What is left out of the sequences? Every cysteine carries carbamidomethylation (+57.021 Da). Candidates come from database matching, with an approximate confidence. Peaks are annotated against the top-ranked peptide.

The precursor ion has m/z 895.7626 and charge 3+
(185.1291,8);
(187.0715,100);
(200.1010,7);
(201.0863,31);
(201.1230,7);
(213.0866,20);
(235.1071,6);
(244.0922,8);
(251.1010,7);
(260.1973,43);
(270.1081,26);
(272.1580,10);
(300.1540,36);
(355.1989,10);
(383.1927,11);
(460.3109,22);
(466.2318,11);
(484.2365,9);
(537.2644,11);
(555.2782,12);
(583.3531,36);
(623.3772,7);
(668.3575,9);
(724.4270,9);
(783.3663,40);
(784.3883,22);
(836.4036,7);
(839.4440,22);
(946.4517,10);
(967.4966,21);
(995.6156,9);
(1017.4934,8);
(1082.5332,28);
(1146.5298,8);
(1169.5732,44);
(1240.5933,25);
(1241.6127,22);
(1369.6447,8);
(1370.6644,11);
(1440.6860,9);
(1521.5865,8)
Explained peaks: 260.1973 = y2; 460.3109 = y4; 623.3772 = y5; 724.4270 = y6; 839.4440 = y7; 1169.5732 = y10; 1240.5933 = y11; 1369.6447 = y12; 1440.6860 = y13; 187.0715 = b2; 300.1540 = b3; 967.4966 = b10; 1082.5332 = b11; 1241.6127 = y23-NH3 2+; 836.4036 = b9-H2O; 272.1580 = a3; 185.1291 = int. AL; 201.0863 = int. AE; 201.1230 = int. TV; 213.0866 = int. PD; 235.1071 = int. YA; 244.0922 = int. DQ; 270.1081 = int. PDG; 383.1927 = int. LPDG; 484.2365 = int. PDGLT; 555.2782 = int. PDGLTA
Top hit: DALPDGLTALDYAEASDQDTYTVLK (0.99)
Modified residues: none | Mass error: -1.7 ppm | Matched intensity: 73% | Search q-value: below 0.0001 | Protein match: Glycine/betaine ABC transporter permease (MLI01_00620, A0A4Y4B4G6) | Residues the ladder does not order: D1-A2, P4-L10, S16-Q18, T22-V23, L24-K25

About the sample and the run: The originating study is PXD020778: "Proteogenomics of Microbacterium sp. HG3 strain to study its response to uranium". Organism(s): Microbacterium sp. Sample conditions: strain: HG3. The proteins were cleaved with trypsin. Instrument | Q Exactive HF.